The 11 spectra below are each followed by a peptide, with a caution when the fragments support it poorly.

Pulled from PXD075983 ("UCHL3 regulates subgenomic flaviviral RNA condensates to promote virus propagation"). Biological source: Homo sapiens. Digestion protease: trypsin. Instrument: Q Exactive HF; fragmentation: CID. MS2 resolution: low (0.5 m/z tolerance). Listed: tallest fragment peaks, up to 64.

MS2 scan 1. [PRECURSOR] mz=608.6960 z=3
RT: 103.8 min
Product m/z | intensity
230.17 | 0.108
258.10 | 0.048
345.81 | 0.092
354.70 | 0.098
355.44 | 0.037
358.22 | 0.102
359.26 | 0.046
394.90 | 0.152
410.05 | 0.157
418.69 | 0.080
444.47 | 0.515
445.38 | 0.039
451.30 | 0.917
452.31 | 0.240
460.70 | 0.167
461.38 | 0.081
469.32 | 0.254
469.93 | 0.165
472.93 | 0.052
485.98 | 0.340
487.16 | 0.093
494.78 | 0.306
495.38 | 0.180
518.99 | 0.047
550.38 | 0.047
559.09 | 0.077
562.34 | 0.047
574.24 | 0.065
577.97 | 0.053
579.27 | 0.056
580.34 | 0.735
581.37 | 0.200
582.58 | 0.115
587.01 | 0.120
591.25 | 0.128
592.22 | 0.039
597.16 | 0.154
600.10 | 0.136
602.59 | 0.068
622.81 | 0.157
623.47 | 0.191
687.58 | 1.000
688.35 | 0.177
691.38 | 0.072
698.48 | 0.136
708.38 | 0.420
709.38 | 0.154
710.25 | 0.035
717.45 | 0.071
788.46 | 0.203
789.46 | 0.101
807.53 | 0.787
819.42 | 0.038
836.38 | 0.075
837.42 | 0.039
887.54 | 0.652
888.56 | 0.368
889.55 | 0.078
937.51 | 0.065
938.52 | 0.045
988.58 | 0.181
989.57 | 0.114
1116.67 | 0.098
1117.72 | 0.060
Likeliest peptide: (+304.21)-ALLDAVTQQEK(+304.21) (0.99)
Explained intensity: 69%
Specificity: one end was not made by the enzyme
What each peak is:
ion	m/z
y1+	451.30
y2+	580.34
y3+	708.38
y3++	354.70
y4+	836.38
y4++	418.69
y5+	937.51
y5++	469.32
y6++	518.99
b4+	717.45
b5+	788.46
b5++	394.90
b6+	887.54
b6++	444.47
b7+	988.58
b7++	494.78
b8+	1116.67
b9++	622.81
b10++	687.58
y2-H2O+	562.34
y3-NH3+	691.38
y4-NH3+	819.42
b7-H2O++	485.98
a2+	461.38
y5-NH3++ or y5-H2O++	460.70
y1+ iso1	452.31
y2+ iso1	581.37
y3+ iso1	709.38
b5+ iso1	789.46
y4+ iso1	837.42
b6+ iso1	888.56
y5+ iso1	938.52
b7+ iso1	989.57
b8+ iso1	1117.72

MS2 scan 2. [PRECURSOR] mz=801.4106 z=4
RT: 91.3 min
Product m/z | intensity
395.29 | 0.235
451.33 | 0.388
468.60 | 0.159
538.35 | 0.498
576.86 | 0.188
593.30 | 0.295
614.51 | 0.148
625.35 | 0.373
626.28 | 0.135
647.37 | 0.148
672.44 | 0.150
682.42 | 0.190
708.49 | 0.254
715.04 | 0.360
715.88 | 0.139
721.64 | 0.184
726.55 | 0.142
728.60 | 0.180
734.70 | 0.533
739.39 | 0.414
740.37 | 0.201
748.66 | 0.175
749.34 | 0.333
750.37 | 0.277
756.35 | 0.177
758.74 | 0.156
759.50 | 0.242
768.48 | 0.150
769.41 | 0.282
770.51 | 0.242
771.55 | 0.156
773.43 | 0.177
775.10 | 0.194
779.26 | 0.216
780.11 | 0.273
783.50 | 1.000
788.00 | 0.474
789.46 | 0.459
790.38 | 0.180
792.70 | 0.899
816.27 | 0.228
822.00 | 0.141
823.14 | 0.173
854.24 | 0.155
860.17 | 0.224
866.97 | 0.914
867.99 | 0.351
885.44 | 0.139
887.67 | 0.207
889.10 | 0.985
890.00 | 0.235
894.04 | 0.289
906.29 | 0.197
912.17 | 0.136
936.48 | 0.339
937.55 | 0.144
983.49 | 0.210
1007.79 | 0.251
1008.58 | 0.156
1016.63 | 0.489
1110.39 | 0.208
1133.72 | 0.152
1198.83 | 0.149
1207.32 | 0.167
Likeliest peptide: (+304.21)-C(+57.02)QPVFSFGNSEQTK(+304.21)DENSSK(+304.21) picked at isotope +1 (0.60); or (+304.21)-C(+57.02)QPVFSFGN(+0.98)SEQTK(+304.21)DENSSK(+304.21) (0.15); or (+304.21)-C(+57.02)QPVFSFGNSEQ(+0.98)TK(+304.21)DENSSK(+304.21) (0.05)
What each peak is, assuming the first:
ion	m/z
y1+	451.33
y2+	538.35
y3+	625.35
y4+	739.39
y6+	983.49
y7++	708.49
y9++	823.14
y10++	887.67
y13++	1016.63
y15++	1133.72
y16++	1207.32
b2+	593.30
b4+	789.46
b5+	936.48
b10++	715.04
b11++	779.26
b13++	894.04
b14++	1110.39
y3+ iso1	626.28
y4+ iso1	740.37
b4+ iso1	790.38
b5+ iso1	937.55

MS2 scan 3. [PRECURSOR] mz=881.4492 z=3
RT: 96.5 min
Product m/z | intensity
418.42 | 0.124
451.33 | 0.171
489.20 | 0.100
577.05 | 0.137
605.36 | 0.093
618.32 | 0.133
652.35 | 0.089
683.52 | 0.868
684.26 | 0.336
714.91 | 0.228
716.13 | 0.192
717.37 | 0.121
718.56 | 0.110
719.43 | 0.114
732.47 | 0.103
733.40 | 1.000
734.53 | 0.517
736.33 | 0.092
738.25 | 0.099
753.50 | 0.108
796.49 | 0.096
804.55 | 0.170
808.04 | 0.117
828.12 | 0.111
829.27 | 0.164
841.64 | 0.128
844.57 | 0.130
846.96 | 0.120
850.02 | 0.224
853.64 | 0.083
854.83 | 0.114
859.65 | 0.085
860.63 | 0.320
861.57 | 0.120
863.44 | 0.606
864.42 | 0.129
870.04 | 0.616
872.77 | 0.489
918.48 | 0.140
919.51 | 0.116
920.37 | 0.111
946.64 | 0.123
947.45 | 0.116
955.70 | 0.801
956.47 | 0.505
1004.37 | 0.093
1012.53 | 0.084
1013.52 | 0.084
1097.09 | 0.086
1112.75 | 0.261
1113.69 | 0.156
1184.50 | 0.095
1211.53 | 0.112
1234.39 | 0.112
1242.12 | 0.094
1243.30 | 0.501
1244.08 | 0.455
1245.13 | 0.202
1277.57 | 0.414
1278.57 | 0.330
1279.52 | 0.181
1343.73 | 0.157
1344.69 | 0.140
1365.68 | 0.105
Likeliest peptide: (+304.21)-LAEDAPNFDGPAAEGQPGQK(+304.21) with a sodium ion in place of a proton (+21.982 Da); the site is not settled (0.90)
What each peak is:
ion	m/z
y1+	451.33
y6+	918.48
y9+	1211.53
y11+	1365.68
y11++	683.52
b1+	418.42
b5+	804.55
b9+	1277.57
b3+ or y3-H2O+	618.32
y4+ or b4+	733.40
b16-H2O++ or y16-H2O++	946.64
y16++ or b16++	955.70
b9+ iso1	1278.57

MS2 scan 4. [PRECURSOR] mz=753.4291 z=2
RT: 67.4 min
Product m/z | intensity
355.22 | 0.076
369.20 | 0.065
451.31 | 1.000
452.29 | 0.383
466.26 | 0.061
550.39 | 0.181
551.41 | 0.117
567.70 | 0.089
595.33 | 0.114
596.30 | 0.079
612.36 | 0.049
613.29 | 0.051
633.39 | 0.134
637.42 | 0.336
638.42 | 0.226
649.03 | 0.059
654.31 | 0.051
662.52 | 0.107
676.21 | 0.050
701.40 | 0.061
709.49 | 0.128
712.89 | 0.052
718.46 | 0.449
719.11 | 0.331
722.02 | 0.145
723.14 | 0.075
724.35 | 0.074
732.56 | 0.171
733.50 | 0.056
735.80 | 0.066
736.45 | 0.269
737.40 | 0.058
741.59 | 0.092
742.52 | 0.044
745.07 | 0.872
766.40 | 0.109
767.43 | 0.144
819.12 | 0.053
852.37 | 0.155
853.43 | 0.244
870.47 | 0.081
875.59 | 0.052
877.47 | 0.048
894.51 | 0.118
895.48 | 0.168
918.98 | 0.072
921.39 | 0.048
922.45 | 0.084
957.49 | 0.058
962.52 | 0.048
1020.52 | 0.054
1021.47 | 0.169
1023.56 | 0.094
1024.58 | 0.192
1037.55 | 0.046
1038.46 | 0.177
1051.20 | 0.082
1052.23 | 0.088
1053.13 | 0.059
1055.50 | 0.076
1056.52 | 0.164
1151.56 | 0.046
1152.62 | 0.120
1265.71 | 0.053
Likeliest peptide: QLLQEQESVK(+304.21) (0.99)
Explained intensity: 34%
What each peak is:
ion	m/z
y1+	451.31
y2+	550.39
y3+	637.42
y4+	766.40
y5+	894.51
y6+	1023.56
y7+	1151.56
b3+	355.22
b5+	612.36
b9+	1055.50
y5-NH3+	877.47
b4-NH3+	466.26
b5-NH3+	595.33
b7-NH3+	852.37
b9-H2O+	1037.55
b9-NH3+	1038.46
y1+ iso1	452.29

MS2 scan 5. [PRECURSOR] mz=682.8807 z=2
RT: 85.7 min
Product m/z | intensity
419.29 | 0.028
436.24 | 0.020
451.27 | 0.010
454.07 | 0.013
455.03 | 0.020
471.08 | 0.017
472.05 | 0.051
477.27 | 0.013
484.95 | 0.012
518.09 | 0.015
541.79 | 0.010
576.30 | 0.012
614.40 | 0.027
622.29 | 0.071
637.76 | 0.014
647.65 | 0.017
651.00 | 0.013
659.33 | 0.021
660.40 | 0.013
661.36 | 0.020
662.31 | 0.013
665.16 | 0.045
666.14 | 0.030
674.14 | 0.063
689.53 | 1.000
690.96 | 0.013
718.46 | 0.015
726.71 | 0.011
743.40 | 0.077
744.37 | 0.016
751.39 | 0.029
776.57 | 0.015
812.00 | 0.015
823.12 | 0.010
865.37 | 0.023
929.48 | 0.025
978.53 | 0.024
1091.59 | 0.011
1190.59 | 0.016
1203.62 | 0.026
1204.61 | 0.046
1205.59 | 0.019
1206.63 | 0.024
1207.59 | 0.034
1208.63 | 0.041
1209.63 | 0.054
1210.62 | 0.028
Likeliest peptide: (+304.21)-MADENIIVR (0.90)
Explained intensity: 14%
Specificity: one end was not made by the enzyme
What each peak is:
ion	m/z
y5+	614.40
y6+	743.40
y8+	929.48
b3+	622.29
b4+	751.39
b5+	865.37
b6+	978.53
b7+	1091.59
y6+ iso1	744.37

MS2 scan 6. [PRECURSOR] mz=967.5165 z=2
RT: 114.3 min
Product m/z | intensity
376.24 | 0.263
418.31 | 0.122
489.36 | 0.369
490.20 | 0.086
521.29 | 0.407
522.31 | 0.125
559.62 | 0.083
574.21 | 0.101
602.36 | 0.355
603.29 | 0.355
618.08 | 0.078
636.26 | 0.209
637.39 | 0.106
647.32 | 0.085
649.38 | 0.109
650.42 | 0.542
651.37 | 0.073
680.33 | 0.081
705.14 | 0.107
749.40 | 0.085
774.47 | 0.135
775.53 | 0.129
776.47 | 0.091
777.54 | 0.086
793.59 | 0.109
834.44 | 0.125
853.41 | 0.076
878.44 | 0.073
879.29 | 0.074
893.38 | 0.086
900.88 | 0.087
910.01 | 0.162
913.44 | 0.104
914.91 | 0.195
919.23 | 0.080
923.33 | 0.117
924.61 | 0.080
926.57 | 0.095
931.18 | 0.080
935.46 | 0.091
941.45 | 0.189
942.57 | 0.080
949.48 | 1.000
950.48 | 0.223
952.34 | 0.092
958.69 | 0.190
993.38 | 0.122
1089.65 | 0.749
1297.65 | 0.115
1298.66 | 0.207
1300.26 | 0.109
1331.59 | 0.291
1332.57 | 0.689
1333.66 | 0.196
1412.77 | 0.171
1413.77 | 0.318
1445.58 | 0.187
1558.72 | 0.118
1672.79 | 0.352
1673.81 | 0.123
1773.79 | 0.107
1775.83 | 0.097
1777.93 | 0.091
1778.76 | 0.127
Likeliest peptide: (+304.21)-ALLPLELQ(+0.98)DDGSDSR (0.45); or (+304.21)-ALLPLELQDDGSDSR picked at isotope +1 (0.45)
What each peak is, assuming the first:
ion	m/z
y5+	521.29
y6+	636.26
y9+	993.38
y12+	1332.57
y13+	1445.58
y14+	1558.72
b1+	376.24
b2+	489.36
b3+	602.36
b6+	941.45
b9+	1298.66
b10+	1413.77
b13+	1672.79
b6-NH3+	924.61
p-H2O++	958.69
b2+ iso1	490.20
y5+ iso1	522.31
y6+ iso1	637.39
b6+ iso1	942.57
y12+ iso1	1333.66
b13+ iso1	1673.81

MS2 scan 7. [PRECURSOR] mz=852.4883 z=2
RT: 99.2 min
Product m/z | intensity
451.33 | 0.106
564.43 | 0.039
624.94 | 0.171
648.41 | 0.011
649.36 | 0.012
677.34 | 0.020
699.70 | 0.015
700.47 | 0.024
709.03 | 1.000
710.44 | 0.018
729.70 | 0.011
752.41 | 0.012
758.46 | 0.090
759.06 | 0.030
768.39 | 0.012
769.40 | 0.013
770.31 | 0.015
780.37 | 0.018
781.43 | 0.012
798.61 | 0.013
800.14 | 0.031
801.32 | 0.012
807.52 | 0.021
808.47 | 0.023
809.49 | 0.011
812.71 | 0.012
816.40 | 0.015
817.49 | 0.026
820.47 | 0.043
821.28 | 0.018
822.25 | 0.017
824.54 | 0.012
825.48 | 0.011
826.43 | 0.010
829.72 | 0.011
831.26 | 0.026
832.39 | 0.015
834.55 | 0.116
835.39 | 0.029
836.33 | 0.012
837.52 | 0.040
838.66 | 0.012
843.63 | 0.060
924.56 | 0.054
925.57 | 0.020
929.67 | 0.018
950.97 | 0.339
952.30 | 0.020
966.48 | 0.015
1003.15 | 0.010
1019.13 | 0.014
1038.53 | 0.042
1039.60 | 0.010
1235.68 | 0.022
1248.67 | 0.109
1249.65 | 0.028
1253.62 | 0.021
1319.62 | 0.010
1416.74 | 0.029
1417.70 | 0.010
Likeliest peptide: TSVPAPLNSC(+57.02)LLK(+304.21) (0.99)
Explained intensity: 65%
What each peak is:
ion	m/z
y1+	451.33
y2+	564.43
y3+	677.34
y4+	837.52
y5+	924.56
y6+	1038.53
y8+	1248.67
y8++	624.94
y10+	1416.74
y10++	709.03
y11++	758.46
b12+	1253.62
y4-NH3+	820.47
b12-H2O+	1235.68
p-H2O++	843.63
y4-NH3+ iso1	821.28
y4+ iso1	838.66
y5+ iso1	925.57
y6+ iso1	1039.60
y8+ iso1	1249.65
y10+ iso1	1417.70

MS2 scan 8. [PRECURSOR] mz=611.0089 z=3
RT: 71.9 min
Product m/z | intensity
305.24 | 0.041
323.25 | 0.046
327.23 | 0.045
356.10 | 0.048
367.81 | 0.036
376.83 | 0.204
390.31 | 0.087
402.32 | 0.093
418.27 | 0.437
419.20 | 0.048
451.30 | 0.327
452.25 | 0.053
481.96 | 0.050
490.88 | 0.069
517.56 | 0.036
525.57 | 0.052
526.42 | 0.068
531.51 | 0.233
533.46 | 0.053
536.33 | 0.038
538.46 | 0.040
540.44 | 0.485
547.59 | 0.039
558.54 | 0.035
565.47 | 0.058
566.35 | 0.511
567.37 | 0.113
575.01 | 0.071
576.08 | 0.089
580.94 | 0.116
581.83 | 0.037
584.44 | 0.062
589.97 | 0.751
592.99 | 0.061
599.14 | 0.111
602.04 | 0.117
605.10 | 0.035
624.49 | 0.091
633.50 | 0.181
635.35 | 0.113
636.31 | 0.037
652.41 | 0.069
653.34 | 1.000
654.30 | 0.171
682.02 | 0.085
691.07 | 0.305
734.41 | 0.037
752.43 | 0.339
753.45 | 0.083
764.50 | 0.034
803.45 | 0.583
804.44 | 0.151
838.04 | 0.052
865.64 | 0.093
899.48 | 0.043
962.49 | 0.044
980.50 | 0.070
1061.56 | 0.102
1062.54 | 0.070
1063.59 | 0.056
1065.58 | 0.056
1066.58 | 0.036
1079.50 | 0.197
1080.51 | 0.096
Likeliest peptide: ISHVVVEDTVVSDK(+304.21) (0.99)
Explained intensity: 68%
What each peak is:
ion	m/z
y1+	451.30
y2+	566.35
y3+	653.34
y3++	327.23
y4+	752.43
y4++	376.83
y8++	599.14
b5+	536.33
b6+	635.35
b7+	764.50
b9+	980.50
b9++	490.88
b10+	1079.50
b10++	540.44
b11++	589.97
b12++	633.50
b13++	691.07
y4-H2O+	734.41
b9-H2O+	962.49
b10-H2O+	1061.56
b10-H2O++	531.51
b11-H2O++	580.94
b12-H2O++	624.49
b13-H2O++	682.02
y1+ iso1	452.25
y2+ iso1	567.37
y3+ iso1	654.30
y4+ iso1	753.45
b10-H2O+ iso1	1062.54
b10+ iso1	1080.51

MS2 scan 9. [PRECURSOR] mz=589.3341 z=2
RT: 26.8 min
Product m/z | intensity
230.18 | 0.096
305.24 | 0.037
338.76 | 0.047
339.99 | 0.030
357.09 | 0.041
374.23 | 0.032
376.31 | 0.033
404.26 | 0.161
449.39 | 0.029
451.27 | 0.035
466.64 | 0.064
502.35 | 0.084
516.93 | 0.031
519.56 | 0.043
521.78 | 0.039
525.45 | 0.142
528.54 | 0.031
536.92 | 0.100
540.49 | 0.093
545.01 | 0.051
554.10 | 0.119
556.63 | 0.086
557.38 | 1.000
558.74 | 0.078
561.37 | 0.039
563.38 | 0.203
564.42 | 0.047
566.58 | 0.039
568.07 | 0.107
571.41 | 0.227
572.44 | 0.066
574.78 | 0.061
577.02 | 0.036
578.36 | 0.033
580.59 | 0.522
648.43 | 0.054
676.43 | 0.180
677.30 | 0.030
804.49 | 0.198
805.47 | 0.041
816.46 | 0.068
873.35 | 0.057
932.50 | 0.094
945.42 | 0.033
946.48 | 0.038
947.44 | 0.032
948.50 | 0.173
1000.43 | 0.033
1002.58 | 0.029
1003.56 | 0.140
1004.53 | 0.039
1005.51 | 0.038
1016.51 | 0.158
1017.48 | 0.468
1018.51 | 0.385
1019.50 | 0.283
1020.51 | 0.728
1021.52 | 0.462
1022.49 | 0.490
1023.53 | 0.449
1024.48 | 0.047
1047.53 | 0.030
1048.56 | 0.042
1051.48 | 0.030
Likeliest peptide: (+304.21)-GSNIQQAR (0.90)
Explained intensity: 20%
Specificity: one end was not made by the enzyme
What each peak is:
ion	m/z
y3+	374.23
y4+	502.35
y7+	816.46
b2+	449.39
b3+	563.38
b4+	676.43
b5+	804.49
b6+	932.50
b7+	1003.56
a4+	648.43
p-H2O++	580.59
b3+ iso1	564.42
b4+ iso1	677.30
b5+ iso1	805.47
b7+ iso1	1004.53

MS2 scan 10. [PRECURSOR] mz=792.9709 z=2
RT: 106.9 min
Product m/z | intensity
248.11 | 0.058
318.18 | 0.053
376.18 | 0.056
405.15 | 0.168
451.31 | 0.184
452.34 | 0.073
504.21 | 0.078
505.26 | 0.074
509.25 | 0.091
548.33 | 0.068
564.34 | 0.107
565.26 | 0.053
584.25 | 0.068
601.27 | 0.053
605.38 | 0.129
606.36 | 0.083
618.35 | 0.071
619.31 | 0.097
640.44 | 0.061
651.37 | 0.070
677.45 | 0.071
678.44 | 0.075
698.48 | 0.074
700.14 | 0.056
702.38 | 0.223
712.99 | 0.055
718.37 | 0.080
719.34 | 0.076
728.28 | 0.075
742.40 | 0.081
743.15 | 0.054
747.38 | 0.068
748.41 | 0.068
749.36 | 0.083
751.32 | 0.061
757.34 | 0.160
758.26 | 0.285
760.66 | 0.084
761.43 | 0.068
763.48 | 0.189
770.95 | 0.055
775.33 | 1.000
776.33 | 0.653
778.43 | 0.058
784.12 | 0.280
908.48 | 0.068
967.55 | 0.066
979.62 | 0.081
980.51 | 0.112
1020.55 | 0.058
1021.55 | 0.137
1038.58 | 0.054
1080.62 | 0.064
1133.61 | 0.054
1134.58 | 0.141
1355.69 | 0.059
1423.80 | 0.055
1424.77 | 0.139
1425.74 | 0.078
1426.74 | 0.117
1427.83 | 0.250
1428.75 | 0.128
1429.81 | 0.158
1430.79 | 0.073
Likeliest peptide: (+304.21)-AEIC(+57.02)ELLK(+304.21) picked at isotope +1 (0.90)
Explained intensity: 10%
What each peak is:
ion	m/z
y1+	451.31
y2+	564.34
y3+	677.45
b1+	376.18
b3+	618.35
b4+	778.43
b6+	1020.55
b7+	1133.61
y1+ iso1	452.34
y2+ iso1	565.26

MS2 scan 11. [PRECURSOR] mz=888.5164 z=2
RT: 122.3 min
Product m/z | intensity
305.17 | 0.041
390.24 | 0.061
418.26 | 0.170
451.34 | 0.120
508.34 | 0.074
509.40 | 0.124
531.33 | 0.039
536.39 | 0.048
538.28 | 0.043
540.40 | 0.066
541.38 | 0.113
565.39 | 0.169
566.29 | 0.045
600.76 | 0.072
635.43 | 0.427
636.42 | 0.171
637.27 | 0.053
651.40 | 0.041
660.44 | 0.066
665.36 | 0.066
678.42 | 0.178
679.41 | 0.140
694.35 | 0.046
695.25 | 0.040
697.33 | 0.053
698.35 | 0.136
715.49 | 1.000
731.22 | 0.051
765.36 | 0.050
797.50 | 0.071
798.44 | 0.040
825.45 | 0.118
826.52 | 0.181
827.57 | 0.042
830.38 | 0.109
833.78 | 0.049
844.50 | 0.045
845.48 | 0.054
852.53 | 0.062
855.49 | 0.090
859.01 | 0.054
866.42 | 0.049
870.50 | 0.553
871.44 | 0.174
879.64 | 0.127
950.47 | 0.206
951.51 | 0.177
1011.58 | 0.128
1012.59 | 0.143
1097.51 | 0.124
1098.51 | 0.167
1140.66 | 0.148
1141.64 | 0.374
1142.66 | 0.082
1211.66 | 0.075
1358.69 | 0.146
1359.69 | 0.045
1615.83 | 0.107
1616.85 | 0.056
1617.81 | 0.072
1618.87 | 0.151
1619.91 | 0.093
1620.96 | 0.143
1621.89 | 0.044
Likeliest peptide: (+304.21)-LFLFGEEPSK(+304.21) picked at isotope +1 (0.99)
Explained intensity: 29%
What each peak is:
ion	m/z
y1+	451.34
y2+	538.28
y3+	635.43
y6+	950.47
y7+	1097.51
b1+	418.26
b2+	565.39
b3+	678.42
b4+	825.45
b6+	1011.58
b7+	1140.66
y7-H2O++	540.40
b3-H2O+	660.44
a1+	390.24
a4+	797.50
b2+ iso1	566.29
y3+ iso1	636.42